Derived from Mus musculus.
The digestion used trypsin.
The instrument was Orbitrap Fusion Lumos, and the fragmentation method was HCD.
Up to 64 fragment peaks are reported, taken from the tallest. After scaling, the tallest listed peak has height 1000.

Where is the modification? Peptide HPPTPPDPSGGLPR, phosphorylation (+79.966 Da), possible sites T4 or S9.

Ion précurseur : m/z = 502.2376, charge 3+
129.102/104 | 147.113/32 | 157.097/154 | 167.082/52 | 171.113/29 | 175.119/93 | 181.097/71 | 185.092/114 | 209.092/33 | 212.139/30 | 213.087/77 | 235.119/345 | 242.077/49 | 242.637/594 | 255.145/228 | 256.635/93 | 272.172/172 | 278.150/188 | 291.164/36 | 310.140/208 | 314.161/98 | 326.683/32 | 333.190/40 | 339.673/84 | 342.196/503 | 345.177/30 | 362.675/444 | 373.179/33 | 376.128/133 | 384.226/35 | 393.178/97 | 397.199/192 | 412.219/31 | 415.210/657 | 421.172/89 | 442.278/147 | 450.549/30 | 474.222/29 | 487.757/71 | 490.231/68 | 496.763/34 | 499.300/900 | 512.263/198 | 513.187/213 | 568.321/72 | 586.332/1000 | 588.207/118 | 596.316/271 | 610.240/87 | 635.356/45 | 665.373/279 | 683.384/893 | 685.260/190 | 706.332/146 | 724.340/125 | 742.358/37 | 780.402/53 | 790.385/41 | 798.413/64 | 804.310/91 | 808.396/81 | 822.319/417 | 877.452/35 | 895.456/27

y7++ at 342.196, y6 at 586.332 and y7 at 683.384 can be matched with the modification on T4, but not with it on S9. Modification site T4, peptide HPPT[+79.9663]PPDPSGGLPR.

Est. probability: 99%
Peak annotations: {"175.119": "y1", "272.172": "y2", "442.278": "y4", "499.300": "y5", "586.332": "y6", "683.384": "y7", "342.196": "y7++", "798.413": "y8", "895.456": "y9", "496.763": "y10++", "235.119": "b2", "513.187": "b4", "610.240": "b5", "822.319": "b7", "255.145": "y2-NH3", "568.321": "y6-H2O", "665.373": "y7-H2O", "333.190": "y7-H2O++", "780.402": "y8-H2O", "877.452": "y9-H2O", "487.757": "y10-H2O++", "314.161": "b3-H2O", "415.210": "b4-H3PO4", "512.263": "b5-H3PO4", "256.635": "b5-H3PO4++", "724.340": "b7-H3PO4", "804.310": "b7-H2O", "362.675": "b7-H3PO4++", "157.097": "internal-PS-CO", "167.082": "internal-PS-H2O", "171.113": "internal-GL", "185.092": "internal-PS", "213.087": "internal-PD", "310.140": "internal-PPD", "376.128": "internal-PPT[+79.9663]", "412.219": "internal-PSGGL", "588.207": "internal-PT[+79.9663]PPD", "685.260": "internal-PPT[+79.9663]PPD"}